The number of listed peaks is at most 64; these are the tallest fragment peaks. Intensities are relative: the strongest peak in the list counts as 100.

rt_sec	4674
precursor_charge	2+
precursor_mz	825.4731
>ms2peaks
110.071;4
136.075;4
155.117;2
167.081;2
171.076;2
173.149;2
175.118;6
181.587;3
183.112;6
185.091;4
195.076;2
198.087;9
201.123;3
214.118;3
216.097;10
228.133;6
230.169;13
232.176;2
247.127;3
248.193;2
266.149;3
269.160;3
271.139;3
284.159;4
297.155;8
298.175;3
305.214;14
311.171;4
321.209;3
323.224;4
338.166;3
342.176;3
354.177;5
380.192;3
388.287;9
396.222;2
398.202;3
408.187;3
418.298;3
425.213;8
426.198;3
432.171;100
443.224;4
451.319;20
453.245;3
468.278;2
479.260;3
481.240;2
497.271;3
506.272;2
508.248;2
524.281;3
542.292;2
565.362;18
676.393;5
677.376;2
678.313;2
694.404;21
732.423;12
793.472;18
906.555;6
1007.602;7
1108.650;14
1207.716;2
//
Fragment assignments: 451.319: y1 +K(tmtpro), 565.362: y2 +N, 694.404: y3 +E, 793.472: y4 +V, 906.555: y5 +L, 1007.602: y6 +T, 1108.650: y7 +T, 1207.716: y8 +V, 228.133: b3 +AGV, 342.176: b4 +N, 443.224: b5 +T, 542.292: b6 +V, 676.393: y3-H2O, 677.376: y3-NH3, 425.213: b5-H2O, 426.198: b5-NH3, 524.281: b6-H2O, 271.139: int GVN, 305.214: cleaved tag
Candidates: {"AGVNTVTTLVENK(tmtpro)": 0.99}
Modifications: a TMTpro tag on K13 | Calculated mass: 1648.9320 Da | Error: -0.2 ppm | Cleavages seen: 10 of 12 | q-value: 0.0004 | Neutral mass: 1648.932 Da | Order not shown by the fragments: A1-V3

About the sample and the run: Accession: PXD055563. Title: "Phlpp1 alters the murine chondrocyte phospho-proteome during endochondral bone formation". The sample was taken from Mus musculus. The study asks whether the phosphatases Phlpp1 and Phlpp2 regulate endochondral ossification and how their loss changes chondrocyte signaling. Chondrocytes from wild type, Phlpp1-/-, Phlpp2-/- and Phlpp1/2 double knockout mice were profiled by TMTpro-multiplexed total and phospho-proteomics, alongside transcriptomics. The sample: material: chondrocytes; extract: total protein (unenriched); fraction: 10. Digested with trypsin. MS instrument: Orbitrap Fusion Lumos.